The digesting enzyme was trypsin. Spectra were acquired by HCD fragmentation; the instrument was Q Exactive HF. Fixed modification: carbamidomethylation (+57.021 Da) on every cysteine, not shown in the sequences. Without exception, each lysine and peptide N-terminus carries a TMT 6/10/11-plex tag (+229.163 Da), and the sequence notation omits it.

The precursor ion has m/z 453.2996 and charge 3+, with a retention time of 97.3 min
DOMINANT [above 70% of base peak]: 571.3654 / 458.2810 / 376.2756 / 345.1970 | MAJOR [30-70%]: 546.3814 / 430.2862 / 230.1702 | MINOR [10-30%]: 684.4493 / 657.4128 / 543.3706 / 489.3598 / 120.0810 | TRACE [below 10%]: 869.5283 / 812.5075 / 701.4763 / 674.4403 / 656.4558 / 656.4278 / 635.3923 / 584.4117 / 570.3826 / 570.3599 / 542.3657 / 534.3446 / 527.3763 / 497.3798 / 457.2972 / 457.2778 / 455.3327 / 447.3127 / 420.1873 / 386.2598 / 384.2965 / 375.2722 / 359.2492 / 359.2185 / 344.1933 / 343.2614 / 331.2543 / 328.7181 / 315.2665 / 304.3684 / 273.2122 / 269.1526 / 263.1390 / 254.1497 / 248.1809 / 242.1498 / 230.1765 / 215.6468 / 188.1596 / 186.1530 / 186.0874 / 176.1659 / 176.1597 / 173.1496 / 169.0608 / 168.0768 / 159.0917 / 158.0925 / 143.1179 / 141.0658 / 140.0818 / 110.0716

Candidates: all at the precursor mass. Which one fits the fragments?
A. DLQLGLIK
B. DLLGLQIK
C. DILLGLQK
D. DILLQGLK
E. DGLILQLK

It is D, DILLQGLK. Counting the matched b and y ions gives 5 for A, 6 for B, 6 for C, 10 for D and 4 for E.

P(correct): 99%
Fragment ions: 376.2756 (y1), 489.3598 (y2), 546.3814 (y3), 674.4403 (y4), 345.1970 (b1), 458.2810 (b2), 571.3654 (b3), 684.4493 (b4), 812.5075 (b5), 869.5283 (b6), 359.2492 (y1-NH3), 656.4278 (y4-H2O), 657.4128 (y4-NH3), 430.2862 (a2), 543.3706 (a3), 656.4558 (a4), 158.0925 (internal QG-CO), 186.0874 (internal QG), 242.1498 (internal LQ), 230.1702 (cleaved tag)